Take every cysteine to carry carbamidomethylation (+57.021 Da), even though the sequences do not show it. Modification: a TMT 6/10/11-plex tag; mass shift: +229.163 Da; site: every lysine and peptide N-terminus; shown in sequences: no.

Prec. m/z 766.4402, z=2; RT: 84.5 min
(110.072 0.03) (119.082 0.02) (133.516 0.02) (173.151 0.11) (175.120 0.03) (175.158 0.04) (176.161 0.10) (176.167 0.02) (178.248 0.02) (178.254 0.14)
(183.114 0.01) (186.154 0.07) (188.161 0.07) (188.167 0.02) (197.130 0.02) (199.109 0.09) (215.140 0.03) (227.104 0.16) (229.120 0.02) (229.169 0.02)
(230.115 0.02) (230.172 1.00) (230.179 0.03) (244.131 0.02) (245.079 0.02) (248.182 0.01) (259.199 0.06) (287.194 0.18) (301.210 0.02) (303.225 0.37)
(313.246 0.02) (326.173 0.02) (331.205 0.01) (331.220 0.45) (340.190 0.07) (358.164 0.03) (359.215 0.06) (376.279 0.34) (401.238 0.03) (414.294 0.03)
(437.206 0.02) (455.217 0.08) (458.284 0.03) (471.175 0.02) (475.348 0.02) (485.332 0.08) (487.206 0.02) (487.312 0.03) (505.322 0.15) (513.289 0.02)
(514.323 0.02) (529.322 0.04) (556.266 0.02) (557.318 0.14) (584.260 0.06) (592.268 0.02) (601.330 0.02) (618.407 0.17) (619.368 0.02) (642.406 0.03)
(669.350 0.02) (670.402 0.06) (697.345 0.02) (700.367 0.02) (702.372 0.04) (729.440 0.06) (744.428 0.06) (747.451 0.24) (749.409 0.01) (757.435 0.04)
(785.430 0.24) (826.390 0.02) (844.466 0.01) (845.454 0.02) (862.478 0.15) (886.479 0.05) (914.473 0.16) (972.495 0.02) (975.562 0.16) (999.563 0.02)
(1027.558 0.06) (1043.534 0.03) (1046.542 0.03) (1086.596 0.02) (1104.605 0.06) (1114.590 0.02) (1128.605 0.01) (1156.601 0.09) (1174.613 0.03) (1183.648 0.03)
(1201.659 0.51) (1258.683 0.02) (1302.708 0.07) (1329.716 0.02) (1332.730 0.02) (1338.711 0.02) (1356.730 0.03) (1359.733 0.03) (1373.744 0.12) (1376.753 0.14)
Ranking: {"TPQ[+0.9840]LDELEK": "99%"}
Modified residues: deamidation on Q3 | Molecular formula: C62[13C]8H116N12[15N]2O23 | Monoisotopic mass: 1530.8547 Da | Explained intensity: 70% | Taxon: Desulfitobacterium hafniense
Identified fragments: 199.109 [int(PQ[+0.9840]-CO)], 227.104 [int(PQ[+0.9840])], 229.120 [int(LD)], 230.172 [cleaved tag], 245.079 [int(DE)], 303.225 [a1], 331.220 [b1], 340.190 [int(PQ[+0.9840]L)], 358.164 [int(Q[+0.9840]LD)], 376.279 [y1], 455.217 [int(PQ[+0.9840]LD)], 487.206 [int(Q[+0.9840]LDE)], 487.312 [y2-H2O], 505.322 [y2], 529.322 [a3], 557.318 [b3], 584.260 [int(PQ[+0.9840]LDE)], 601.330 [y8++], 618.407 [y3], 642.406 [a4], 670.402 [b4], 697.345 [int(PQ[+0.9840]LDEL)], 729.440 [y4-H2O], 747.451 [y4], 757.435 [precursor-H2O++], 785.430 [b5], 844.466 [y5-H2O], 845.454 [y5-NH3], 862.478 [y5], 886.479 [a6], 914.473 [b6], 975.562 [y6], 999.563 [a7], 1027.558 [b7], 1086.596 [y7-H2O], 1104.605 [y7], 1128.605 [a8], 1156.601 [b8], 1183.648 [y8-H2O], 1201.659 [y8]

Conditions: Sample species: Desulfitobacterium hafniense DCB-2. Sample conditions: strain: DCB-2; material: cells; extract: OFF-Gel peptide fraction; fraction: 01. Digestion: trypsin. How were the spectra acquired? On Orbitrap Fusion Lumos, using HCD.